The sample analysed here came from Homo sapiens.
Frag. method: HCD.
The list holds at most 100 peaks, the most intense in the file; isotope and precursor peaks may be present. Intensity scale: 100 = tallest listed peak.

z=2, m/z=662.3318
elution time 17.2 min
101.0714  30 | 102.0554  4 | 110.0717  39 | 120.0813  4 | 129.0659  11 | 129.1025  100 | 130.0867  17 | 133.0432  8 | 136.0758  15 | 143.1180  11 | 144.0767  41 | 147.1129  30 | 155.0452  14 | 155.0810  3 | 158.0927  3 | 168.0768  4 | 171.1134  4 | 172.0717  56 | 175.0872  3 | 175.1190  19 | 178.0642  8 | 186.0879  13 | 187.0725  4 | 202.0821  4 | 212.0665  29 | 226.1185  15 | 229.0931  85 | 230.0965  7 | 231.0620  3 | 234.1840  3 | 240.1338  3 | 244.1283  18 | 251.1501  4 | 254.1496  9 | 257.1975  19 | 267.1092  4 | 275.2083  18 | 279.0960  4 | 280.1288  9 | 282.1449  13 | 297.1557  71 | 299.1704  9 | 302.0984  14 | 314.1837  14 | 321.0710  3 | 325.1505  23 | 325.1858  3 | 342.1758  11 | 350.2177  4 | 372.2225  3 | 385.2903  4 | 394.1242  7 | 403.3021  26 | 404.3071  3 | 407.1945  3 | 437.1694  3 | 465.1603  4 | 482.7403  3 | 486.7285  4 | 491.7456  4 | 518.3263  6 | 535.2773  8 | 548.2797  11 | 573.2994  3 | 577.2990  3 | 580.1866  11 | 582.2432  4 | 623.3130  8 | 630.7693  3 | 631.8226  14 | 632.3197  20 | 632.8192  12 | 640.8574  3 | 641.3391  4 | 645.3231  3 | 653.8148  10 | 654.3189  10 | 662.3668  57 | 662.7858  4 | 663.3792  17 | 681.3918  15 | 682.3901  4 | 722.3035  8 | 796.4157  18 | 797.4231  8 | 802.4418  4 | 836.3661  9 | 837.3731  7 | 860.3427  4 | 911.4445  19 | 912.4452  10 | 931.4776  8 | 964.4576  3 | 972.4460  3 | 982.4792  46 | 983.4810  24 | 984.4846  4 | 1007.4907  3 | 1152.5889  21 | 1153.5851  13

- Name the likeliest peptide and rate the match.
  [+43.0058]-QGIADDYDKKK
Probability correct: 99%
Runners-up: none in contention

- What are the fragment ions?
  129.10 y1-H2O
229.09 b2
172.07 b1
982.48 y8
144.08 a1
147.11 y1
101.07 Imm-Q
212.07 b2-NH3
403.30 y3
983.48 y8 isotope
325.15 b3-NH3
1152.59 y10
911.44 y7
257.20 y2-H2O
796.42 y6
275.21 y2
244.13 internal DK
130.09 y1-NH3
136.08 Imm-Y
681.39 y5
302.10 internal ADD
314.18 a3
1153.59 y10 isotope
342.18 b3
143.12 internal GI-CO
548.28 y9 2+
912.45 y7 isotope
653.81 precursor-NH3 2+
654.32 precursor-NH3 2+ isotope
797.42 y6 isotope
394.12 internal DDY
230.10 b2 isotope
518.33 y4
171.11 internal GI
984.48 y8 2nd isotope
279.10 internal DY
682.39 y5 isotope
491.75 y8 2+
385.29 y3-H2O
187.07 internal AD
465.16 internal ADDY
482.74 y8-H2O 2+
231.06 internal DD
407.19 internal YDK
404.31 y3 isotope
372.22 internal DKK

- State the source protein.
  Eukaryotic translation initiation factor 1b (EIF1B, O60739), residues 48 to 58 (shared; other genes: 1).